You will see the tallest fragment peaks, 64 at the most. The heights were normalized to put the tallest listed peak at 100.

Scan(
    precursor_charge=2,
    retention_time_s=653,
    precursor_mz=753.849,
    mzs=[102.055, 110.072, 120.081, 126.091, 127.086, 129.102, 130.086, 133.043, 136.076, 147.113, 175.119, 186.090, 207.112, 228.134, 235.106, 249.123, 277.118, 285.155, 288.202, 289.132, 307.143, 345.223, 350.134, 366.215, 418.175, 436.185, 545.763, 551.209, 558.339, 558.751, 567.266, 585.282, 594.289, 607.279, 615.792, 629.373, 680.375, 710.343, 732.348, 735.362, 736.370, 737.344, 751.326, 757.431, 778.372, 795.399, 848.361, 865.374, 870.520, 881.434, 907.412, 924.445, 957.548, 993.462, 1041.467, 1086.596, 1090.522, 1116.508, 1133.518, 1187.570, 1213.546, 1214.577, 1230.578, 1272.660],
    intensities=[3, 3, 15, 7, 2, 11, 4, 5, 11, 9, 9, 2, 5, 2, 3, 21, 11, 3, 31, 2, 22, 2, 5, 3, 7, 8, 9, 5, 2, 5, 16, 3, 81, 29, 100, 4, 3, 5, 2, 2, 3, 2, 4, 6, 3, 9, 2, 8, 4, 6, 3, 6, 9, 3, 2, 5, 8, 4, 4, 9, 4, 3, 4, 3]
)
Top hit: FEPPK(+43.01)NSIDEC(+57.02)K
Conf.: 85%
Other possibilities: none of these, probability 15%
Modified residues: carbamylation on K5 and carbamidomethylation on C11
Formula: C64H99N17O23S
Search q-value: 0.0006
Protein: DNA-directed RNA polymerase subunit beta (rpoB, Q9L0L0)
Position in protein: 100-111
Species: Streptomyces coelicolor
Measured neutral mass: 1505.683 Da
Order not shown by the fragments: F1-E2, P4-K5, S7-I8
Ion assignments: E immonium 102.055, F immonium 120.081, y1-H2O 129.102, y1-NH3 130.086, C(cam) immonium 133.043, y1 147.113, a2 249.123, b2 277.118, y2-H2O 289.132, y2 307.143, internal PPK(+43.01) 366.215, y3-H2O 418.175, y3 436.185, y4 551.209, y9-NH3²⁺ 558.751, y9²⁺ 567.266, y10-NH3²⁺ 607.279, y10²⁺ 615.792, internal PPK(+43.01)NSI 680.375, y6 751.326, y7 865.374, y9-NH3 1116.508, y9 1133.518, y10-NH3 1213.546, y10 1230.578

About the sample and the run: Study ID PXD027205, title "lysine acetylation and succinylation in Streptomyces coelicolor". Biological source: Streptomyces coelicolor. Conditions of this sample: strain: M145; material: mycelium cells; medium: TSB with 50 mM glucose; time: log phase, 2 days. Cleavage enzyme: trypsin. Mass spectrometer Q Exactive HF-X, fragmentation HCD.